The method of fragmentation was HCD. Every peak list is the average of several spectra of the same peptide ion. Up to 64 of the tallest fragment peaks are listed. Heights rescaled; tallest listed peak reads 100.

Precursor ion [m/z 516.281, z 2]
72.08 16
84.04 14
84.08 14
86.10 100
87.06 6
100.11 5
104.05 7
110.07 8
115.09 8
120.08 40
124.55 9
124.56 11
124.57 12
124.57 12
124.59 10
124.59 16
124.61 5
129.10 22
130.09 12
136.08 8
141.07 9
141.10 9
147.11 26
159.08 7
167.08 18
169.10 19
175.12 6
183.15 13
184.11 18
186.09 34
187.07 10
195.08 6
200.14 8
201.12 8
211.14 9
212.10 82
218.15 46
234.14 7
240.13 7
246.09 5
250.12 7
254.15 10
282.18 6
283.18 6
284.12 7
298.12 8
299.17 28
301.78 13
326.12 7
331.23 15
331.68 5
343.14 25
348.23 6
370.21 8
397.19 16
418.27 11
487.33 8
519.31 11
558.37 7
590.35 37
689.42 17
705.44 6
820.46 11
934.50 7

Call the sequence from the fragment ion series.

The precursor appears at m/z 516.281 with charge 2+; its neutral mass is 1030.547 Da.

y series (read from the C-terminus; start 19.018, water plus a proton):
y1 147.11: +128.09 = K
y2 218.15: +71.04 = A
y3 331.23: +113.08 = L/I
y4 418.27: +87.04 = S
y5 519.31: +101.04 = T
y6 590.35: +71.04 = A
y7 689.42: +99.07 = V
y8 820.46: +131.04 = M
y9 934.50: +114.04 = N
End of the y ladder to MH+: 97.05 = P

In the b series, reading runs from the N-terminus and begins at a proton (1.007):
b2 212.10: +211.09 = a gap, perhaps N + P
b3 343.14: +131.04 = M

Record: peptide PNMVATSLAK, matched; mass 1030.548 Da, calculated. The steps do not tell L from I, so the letters chosen there are not shown by the ladders.

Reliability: near certain, 99%
Identified fragments: 147.11 y1 +K; 218.15 y2 +A; 331.23 y3 +L; 418.27 y4 +S; 519.31 y5 +T; 590.35 y6 +A; 689.42 y7 +V; 820.46 y8 +M; 934.50 y9 +N; 212.10 b2 +PN; 343.14 b3 +M; 129.10 y1-18; 130.09 y1-17; 200.14 y2-18; 201.12 y2-17; 195.08 b2-17; 326.12 b3-17; 184.11 a2; 246.09 internal-NM; 72.08 V immonium; 84.08 K-17 immonium; 86.10 L/I immonium; 87.06 N immonium; 104.05 M immonium